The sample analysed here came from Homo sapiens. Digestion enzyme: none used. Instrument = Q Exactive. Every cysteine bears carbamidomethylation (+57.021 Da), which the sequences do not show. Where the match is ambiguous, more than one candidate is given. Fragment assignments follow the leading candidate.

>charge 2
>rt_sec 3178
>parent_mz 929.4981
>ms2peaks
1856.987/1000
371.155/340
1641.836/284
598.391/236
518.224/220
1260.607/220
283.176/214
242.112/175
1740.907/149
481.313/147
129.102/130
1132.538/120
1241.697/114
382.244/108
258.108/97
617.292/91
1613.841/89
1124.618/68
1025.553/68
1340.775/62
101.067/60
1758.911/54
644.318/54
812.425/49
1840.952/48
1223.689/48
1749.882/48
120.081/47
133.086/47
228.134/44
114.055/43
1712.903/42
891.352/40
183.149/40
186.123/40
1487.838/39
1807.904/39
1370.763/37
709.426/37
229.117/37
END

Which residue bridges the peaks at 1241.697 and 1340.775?
The residue mass of valine (V) is 99.068, which matches the gap of 99.078.

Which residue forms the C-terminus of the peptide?
V, valine.

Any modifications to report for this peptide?
Yes, this peptide has acetylation on the N-terminus.

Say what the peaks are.
598.391 is y6; 1241.697 is y11; 1340.775 is y12 +V; 1487.838 is y13 +F; 114.055 is b1 +(+42.01)-A; 242.112 is b2 +Q; 371.155 is b3 +E; 518.224 is b4 +F; 617.292 is b5 +V; 1132.538 is b9; 1260.607 is b10 +Q; 1641.836 is b14; 1740.907 is b15 +V; 709.426 is y7-NH3; 812.425 is b14-H2O++; 1613.841 is a14; 1712.903 is a15; 186.123 is GK internal; 258.108 is QE internal; 283.176 is PGK internal; 382.244 is PGKV internal; 481.313 is PGKVV internal; 120.081 is F immonium

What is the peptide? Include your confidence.
- (+42.01)-AQEFVNCKIQPGKVVV | confident, 99%